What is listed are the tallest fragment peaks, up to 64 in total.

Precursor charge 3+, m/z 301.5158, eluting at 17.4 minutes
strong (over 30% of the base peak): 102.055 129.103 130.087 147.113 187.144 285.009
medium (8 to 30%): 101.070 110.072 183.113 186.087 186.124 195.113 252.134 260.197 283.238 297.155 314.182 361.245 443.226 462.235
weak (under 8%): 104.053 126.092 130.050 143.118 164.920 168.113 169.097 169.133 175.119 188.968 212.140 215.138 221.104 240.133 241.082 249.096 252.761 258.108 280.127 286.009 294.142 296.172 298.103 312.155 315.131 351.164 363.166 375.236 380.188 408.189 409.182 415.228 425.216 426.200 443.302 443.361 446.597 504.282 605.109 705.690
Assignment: KGQEVTIK
Estimated confidence: 0.99
PTMs: none | Molecular formula: C39H71N11O13 | Precursor error: +2.5 ppm | Bonds covered: 6 of 7 | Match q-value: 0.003 | Source protein: AbgT transporter (HMPREF9195_01806, A0AA87NP02) | Position in protein: 58-65 | Measured neutral mass: 901.526 Da
Interpreted peaks:
mz,ion
147.113,y1
260.197,y2
361.245,y3
186.124,b2
314.182,b3
443.226,b4
129.103,y1-H2O
130.087,y1-NH3
168.113,b2-H2O
169.097,b2-NH3
296.172,b3-H2O
297.155,b3-NH3
425.216,b4-H2O
426.200,b4-NH3
415.228,a4
315.131,internal GQE
101.070,immonium Q
102.055,immonium E

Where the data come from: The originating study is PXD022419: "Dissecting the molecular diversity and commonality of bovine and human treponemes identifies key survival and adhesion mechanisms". Sample conditions: material: cell pellet. Enzyme used for proteolysis: trypsin. Instrument: Q Exactive.